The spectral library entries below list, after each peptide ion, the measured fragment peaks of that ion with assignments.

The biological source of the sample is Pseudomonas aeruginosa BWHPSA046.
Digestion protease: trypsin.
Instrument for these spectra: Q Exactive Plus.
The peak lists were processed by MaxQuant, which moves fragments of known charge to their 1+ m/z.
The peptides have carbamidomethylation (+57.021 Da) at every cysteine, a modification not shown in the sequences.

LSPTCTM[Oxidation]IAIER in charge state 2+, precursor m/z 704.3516
101.072: I = 9.5
110.072: I = 10.0
120.081: I = 11.6
127.087: I = 8.6
129.066: I = 8.2
129.103: I = 8.3
130.065: I = 32.0
136.076: I = 76.6
145.061: I = 6.1
147.113: I = 4.4
158.093: I = 5.1 (y1-NH3)
159.092: I = 30.5
171.114: I = 11.9
175.119: I = 39.3 (y1)
186.088: I = 14.1
191.119: I = 5.8
199.108: I = 8.9
199.181: I = 19.3
201.125: I = 8.8 (b2)
219.113: I = 13.8
227.176: I = 10.8
235.144: I = 9.3
246.157: I = 14.9
258.109: I = 5.7
261.157: I = 3.9
272.173: I = 5.0
273.119: I = 14.5
332.197: I = 17.2
403.235: I = 8.8
417.249: I = 6.2 (y3)
483.202: I = 6.3
488.281: I = 9.1 (y4)
503.256: I = 9.2
505.245: I = 7.7 (y8^2+)
555.757: I = 5.7 (y9^2+)
560.279: I = 77.6
572.298: I = 14.3
595.288: I = 6.2 (y10-H2O^2+)
601.364: I = 4.2 (y5)
659.347: I = 38.5
684.298: I = 5.4
685.313: I = 5.7
695.340: I = 4.1 (precursor-H2O^2+)
720.368: I = 9.0
777.388: I = 32.8
822.410: I = 15.7
849.445: I = 9.3 (y7)
853.373: I = 6.7
906.428: I = 34.9
991.466: I = 11.9 (b9)
993.482: I = 4.6
1005.490: I = 17.2
1009.481: I = 19.7 (y8)
1032.449: I = 3.9
1076.532: I = 13.8
1078.517: I = 5.1
1082.489: I = 5.0
1110.529: I = 11.2 (y9)
1143.498: I = 21.5
1179.570: I = 4.5
1180.557: I = 5.8
1189.595: I = 4.7
1207.579: I = 100.0 (y10)
1294.606: I = 12.6 (y11)
Chance of being right: 99%

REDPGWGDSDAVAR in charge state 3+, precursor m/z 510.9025
110.072: I = 77.8
112.087: I = 8.2 (immonium R-NH3)
115.087: I = 17.1
120.081: I = 73.5
127.087: I = 19.7
129.103: I = 24.6
133.097: I = 10.2
136.076: I = 35.9
159.092: I = 39.0 (immonium W)
166.061: I = 17.1
169.098: I = 11.5
173.129: I = 100.0
175.119: I = 78.2 (y1)
183.112: I = 7.4
185.165: I = 19.3
187.144: I = 11.9
201.124: I = 24.7
213.161: I = 16.4
215.140: I = 16.8
237.135: I = 31.7
246.156: I = 17.0 (y2)
262.153: I = 18.2
290.081: I = 10.5
312.178: I = 8.5
322.192: I = 9.9
345.226: I = 13.7 (y3)
360.193: I = 7.5
388.688: I = 18.6
401.176: I = 18.0 (b3)
416.262: I = 12.5 (y4)
423.993: I = 7.3
453.680: I = 8.0
459.425: I = 7.6
468.269: I = 7.5
508.753: I = 8.3
524.283: I = 16.5
531.286: I = 11.6 (y5)
544.270: I = 14.5
555.253: I = 41.8 (b5)
565.778: I = 16.8
569.314: I = 8.7
576.799: I = 9.9
577.288: I = 12.8
600.276: I = 10.9
608.791: I = 24.4
618.324: I = 9.5 (y6)
623.284: I = 9.5 (y12^2+)
631.351: I = 21.4
633.332: I = 16.1
633.844: I = 13.7
639.315: I = 24.4
653.865: I = 7.8
660.344: I = 71.2
694.318: I = 13.9
721.433: I = 32.2
731.381: I = 8.8
743.383: I = 8.5
768.397: I = 8.2
776.369: I = 19.5
790.368: I = 16.6 (y8)
869.453: I = 8.6
1292.561: I = 28.6
1329.662: I = 42.7
1429.626: I = 89.4
Chance of being right: 99%

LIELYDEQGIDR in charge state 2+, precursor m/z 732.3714
101.072: I = 3.6 (immonium Q)
104.050: I = 7.5
110.072: I = 5.6
120.081: I = 6.3
127.087: I = 7.6
129.103: I = 8.9
130.065: I = 7.6
132.081: I = 3.6
133.076: I = 20.6
136.076: I = 18.9 (immonium Y)
159.092: I = 24.0
175.119: I = 23.5 (y1)
185.165: I = 34.2
197.129: I = 4.0
199.108: I = 6.9
199.181: I = 91.0 (a2)
201.124: I = 14.3 (internal ID-CO)
213.160: I = 62.9
215.139: I = 12.4 (internal IE-CO)
227.103: I = 14.1
227.175: I = 54.2 (b2)
228.135: I = 2.8
229.119: I = 2.8 (internal ID)
243.134: I = 17.9 (internal IE)
249.161: I = 2.9
267.208: I = 3.7
270.182: I = 3.5
279.099: I = 3.0 (internal YD)
290.146: I = 6.6 (y2)
312.228: I = 32.0
356.218: I = 48.8 (b3)
374.174: I = 3.7
460.252: I = 17.4 (y4)
469.302: I = 5.9 (b4)
487.304: I = 4.2
498.222: I = 4.4 (y8^2+)
519.283: I = 2.9 (internal IELY)
571.288: I = 3.1 (y5-NH3)
588.310: I = 18.6 (y5)
644.326: I = 5.9
650.359: I = 2.7
699.342: I = 6.3 (y6-H2O)
707.388: I = 14.2
717.352: I = 32.1 (y6)
757.410: I = 8.3
808.436: I = 10.1
832.379: I = 57.5 (y7)
895.463: I = 17.0
904.477: I = 18.1
978.419: I = 3.0 (y8-NH3)
982.493: I = 22.9
995.443: I = 96.4 (y8)
1021.511: I = 5.7
1033.509: I = 9.0
1039.516: I = 97.4
1108.526: I = 61.6 (y9)
1130.572: I = 57.1
1135.570: I = 11.0
1152.601: I = 50.6
1219.554: I = 18.1 (y10-H2O)
1237.569: I = 100.0 (y10)
1239.553: I = 3.3
1251.673: I = 17.8
1462.717: I = 20.5
Chance of being right: 99%

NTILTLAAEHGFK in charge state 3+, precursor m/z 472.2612
110.072: I = 21.8 (immonium H)
120.081: I = 21.2 (immonium F)
127.087: I = 15.4
129.103: I = 28.6 (y1-H2O)
136.076: I = 34.9
143.082: I = 18.7 (internal AA)
171.077: I = 27.2
175.119: I = 12.4
187.144: I = 79.1 (internal TI-CO)
188.103: I = 36.8 (a2)
191.083: I = 12.8
199.181: I = 17.9 (internal IL-CO)
215.139: I = 34.2 (internal TI)
216.097: I = 27.4 (b2)
227.177: I = 11.5 (internal IL)
234.251: I = 9.9
246.874: I = 10.9
290.485: I = 12.1
344.675: I = 11.1 (y6^2+)
359.199: I = 12.1
385.257: I = 23.7
436.738: I = 23.1 (y8^2+)
443.177: I = 10.8
448.248: I = 13.6
451.283: I = 12.6
487.257: I = 15.8 (y9^2+)
488.265: I = 22.1 (y4)
532.326: I = 13.9
532.812: I = 12.7
543.798: I = 12.2 (y10^2+)
555.359: I = 14.8
595.318: I = 20.0
688.341: I = 23.0 (y6)
703.425: I = 18.9
741.248: I = 14.5
759.374: I = 100.0 (y7)
872.459: I = 27.3 (y8)
973.503: I = 52.9 (y9)
Chance of being right: 99%

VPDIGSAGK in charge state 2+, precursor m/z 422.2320
70.066: I = 31.9 (immonium P)
70.216: I = 1.6
72.081: I = 40.0 (immonium V)
74.061: I = 6.6
84.045: I = 3.7
84.082: I = 14.3 (immonium K-NH3)
85.102: I = 2.5
86.097: I = 44.6 (immonium L/I)
87.056: I = 4.6
88.040: I = 2.0 (immonium D)
101.072: I = 3.4
102.056: I = 2.7
110.072: I = 4.9
120.081: I = 3.8
127.050: I = 3.5
127.087: I = 26.4
129.102: I = 10.0 (y1-H2O)
130.087: I = 1.6 (y1-NH3)
133.061: I = 5.8
136.076: I = 8.7
143.118: I = 3.6
144.113: I = 6.0
147.113: I = 3.3 (y1)
150.028: I = 1.7
152.143: I = 12.3
157.134: I = 2.4
158.093: I = 1.7
159.092: I = 1.4
169.134: I = 3.9 (a2)
173.091: I = 1.5 (y4-NH3^2+)
173.129: I = 1.4
175.119: I = 16.3
187.108: I = 1.3 (y2-NH3)
197.129: I = 4.5 (b2)
200.103: I = 2.0
201.125: I = 2.1
204.135: I = 2.0 (y2)
213.087: I = 9.2 (internal PD)
226.118: I = 2.1
228.134: I = 2.6
240.170: I = 30.8
246.156: I = 2.8
257.197: I = 4.8
268.165: I = 12.5
275.169: I = 2.9 (y3)
297.157: I = 1.9
307.676: I = 1.5
313.189: I = 1.5
336.216: I = 1.6
339.204: I = 2.4
359.239: I = 7.8
362.203: I = 2.3 (y4)
401.216: I = 1.6 (y5-H2O)
419.224: I = 9.9 (y5)
472.286: I = 2.4
487.298: I = 10.7
532.310: I = 9.6 (y6)
541.970: I = 1.4
558.337: I = 53.0
614.340: I = 3.9
647.336: I = 23.7 (y7)
671.422: I = 10.7
744.389: I = 100.0 (y8)
841.511: I = 10.9
Chance of being right: 99%

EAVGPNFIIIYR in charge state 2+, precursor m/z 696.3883
102.056: I = 11.8 (a1)
104.575: I = 4.7
110.072: I = 18.6
120.081: I = 36.3 (immonium F)
127.087: I = 24.5 (internal GP-CO)
129.102: I = 14.0
130.065: I = 6.6
136.076: I = 33.3 (immonium Y)
141.102: I = 5.5
143.118: I = 9.4
147.112: I = 4.7
155.081: I = 17.2 (internal GP)
156.077: I = 4.6
159.078: I = 6.7
159.092: I = 15.6
161.093: I = 4.6
169.097: I = 7.1
171.127: I = 4.4
173.093: I = 24.5 (a2)
175.118: I = 33.1 (y1)
179.864: I = 4.8
183.077: I = 15.8 (b2-H2O)
187.071: I = 7.9
187.144: I = 5.8
201.086: I = 59.4 (b2)
212.103: I = 14.2 (internal PN)
227.172: I = 5.3
228.135: I = 11.8 (internal AVG)
245.815: I = 4.6
246.126: I = 11.7
246.156: I = 4.1
251.102: I = 7.9
254.149: I = 10.7 (internal VGP)
260.037: I = 5.1
280.130: I = 6.5
338.185: I = 12.8 (y2)
364.817: I = 4.9
451.267: I = 14.7 (y3)
472.249: I = 6.0
518.302: I = 19.4 (y8^2+)
564.348: I = 39.3 (y4)
567.284: I = 5.5
585.339: I = 6.1 (internal PNFII)
656.336: I = 5.3
677.433: I = 33.8 (y5)
823.352: I = 12.1
824.500: I = 21.5 (y6)
894.061: I = 6.2
938.545: I = 11.6 (y7)
955.460: I = 6.2
1035.595: I = 41.1 (y8)
1036.615: I = 6.2
1092.617: I = 100.0 (y9)
1094.599: I = 8.2
1117.583: I = 6.2
1191.689: I = 8.2 (y10)
Chance of being right: 99%